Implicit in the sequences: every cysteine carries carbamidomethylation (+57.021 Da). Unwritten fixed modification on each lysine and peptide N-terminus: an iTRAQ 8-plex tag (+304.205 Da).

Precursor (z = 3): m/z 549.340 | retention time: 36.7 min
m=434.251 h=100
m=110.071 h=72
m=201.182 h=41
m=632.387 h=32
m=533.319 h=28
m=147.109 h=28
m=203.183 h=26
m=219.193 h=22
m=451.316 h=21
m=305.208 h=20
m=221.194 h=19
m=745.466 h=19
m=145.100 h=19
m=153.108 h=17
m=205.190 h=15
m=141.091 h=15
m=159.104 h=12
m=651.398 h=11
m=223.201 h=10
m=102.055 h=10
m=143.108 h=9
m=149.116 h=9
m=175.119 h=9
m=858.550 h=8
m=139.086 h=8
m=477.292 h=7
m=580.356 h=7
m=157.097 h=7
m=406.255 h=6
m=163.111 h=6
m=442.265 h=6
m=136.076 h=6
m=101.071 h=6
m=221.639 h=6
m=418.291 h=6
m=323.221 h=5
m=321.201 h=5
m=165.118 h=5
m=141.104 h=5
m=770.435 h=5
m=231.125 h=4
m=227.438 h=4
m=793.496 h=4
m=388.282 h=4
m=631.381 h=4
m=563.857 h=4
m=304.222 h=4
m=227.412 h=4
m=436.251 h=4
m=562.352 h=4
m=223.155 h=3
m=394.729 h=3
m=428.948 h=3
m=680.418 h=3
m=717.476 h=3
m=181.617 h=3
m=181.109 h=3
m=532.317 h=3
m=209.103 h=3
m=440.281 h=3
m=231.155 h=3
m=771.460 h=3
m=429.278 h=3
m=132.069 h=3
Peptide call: EVVLLHAEK
Estimated probability: 0.99
Modified residues: only the fixed ones
Molecular formula: C61[13C]14H128N18[15N]2O20
Calculated mass: 1645.0024 Da
Backbone bonds with an ion: 8 of 8
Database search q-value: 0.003
Stretches of unproven order: none
Fragment assignments: 102.055: imm E | 110.071: imm H | 209.103: internal HA | 305.208: tag ion | 394.729: y4(2+) | 406.255: a1 | 434.251: b1 | 442.265: y5-18(2+) | 451.316: y1 | 533.319: b2 | 580.356: y2 | 632.387: b3 | 651.398: y3 | 717.476: a4 | 745.466: b4 | 770.435: y4-18 | 858.550: b5

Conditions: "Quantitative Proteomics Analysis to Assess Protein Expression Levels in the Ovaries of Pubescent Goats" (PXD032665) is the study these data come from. Organism: Capra hircus. Conditions of this sample: strain: Anhui white goat; material: ovary; itraq mix: prepubertal and pubertal ovaries. The protease used was trypsin. Acquisition was done on Q Exactive HF.